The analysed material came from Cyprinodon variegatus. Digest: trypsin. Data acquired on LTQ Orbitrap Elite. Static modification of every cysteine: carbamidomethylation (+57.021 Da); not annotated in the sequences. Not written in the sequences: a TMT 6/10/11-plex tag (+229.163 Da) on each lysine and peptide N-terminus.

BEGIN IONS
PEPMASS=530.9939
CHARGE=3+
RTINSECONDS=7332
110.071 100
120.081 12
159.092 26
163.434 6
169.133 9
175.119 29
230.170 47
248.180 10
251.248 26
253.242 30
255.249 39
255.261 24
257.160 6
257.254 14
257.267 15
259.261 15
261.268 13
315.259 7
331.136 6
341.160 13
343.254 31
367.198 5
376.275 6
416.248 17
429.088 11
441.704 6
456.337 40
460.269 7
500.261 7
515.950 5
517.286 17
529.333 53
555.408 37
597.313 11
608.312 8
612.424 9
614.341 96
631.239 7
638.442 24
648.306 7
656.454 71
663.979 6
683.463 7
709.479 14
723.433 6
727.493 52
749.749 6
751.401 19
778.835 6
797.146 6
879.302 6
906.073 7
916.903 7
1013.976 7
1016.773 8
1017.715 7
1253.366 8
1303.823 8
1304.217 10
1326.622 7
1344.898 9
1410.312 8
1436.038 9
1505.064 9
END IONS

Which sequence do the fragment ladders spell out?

Precursor (3+) at m/z 530.9939: neutral mass 1589.960 Da.

Take water plus a proton (19.018) as the start and read the y series from the C-terminus:
y1 175.119: +156.101 = R
y3 460.269: +285.150 = a gap that may be E + R, or V + W (this step gives no order)
y4 517.286: +57.017 = G
y5 614.341: +97.055 = P
y6 751.401: +137.060 = H
MH+ minus the last y ion: 839.57 = an unresolved gap

From the N-terminus, the b series, with one proton (1.007) as its origin:
b1 343.254: +342.247 = L/I with the terminal +229.16
b2 456.337: +113.083 = L/I
b3 555.408: +99.071 = V
b4 656.454: +101.046 = T
b5 727.493: +71.039 = A

Across the two ladders, b 727.493 to the complement of y 751.401: 113.08 = L/I

Reading, N- to C-terminus: LLVTALHPG[gap 285.150]R (unresolved stretches are given as masses). Mass does not tell L from I, so L stands for either.

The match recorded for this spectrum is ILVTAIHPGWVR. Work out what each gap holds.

285.150: WV, 285.148 by calculation
Calculated mass 1589.961 Da; observed 1589.960 Da.

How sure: 99%
Fragment assignments:
immonium H	110.071
immonium W	159.092
y1	175.119
whole tag	230.170
y2-NH3	257.160
a1	315.259
internal PGW	341.160
b1	343.254
b2	456.337
y3	460.269
y4-NH3	500.261
y4	517.286
b3	555.408
y5-NH3	597.313
y5	614.341
b4-H2O	638.442
b4	656.454
b5-H2O	709.479
b5	727.493
y6	751.401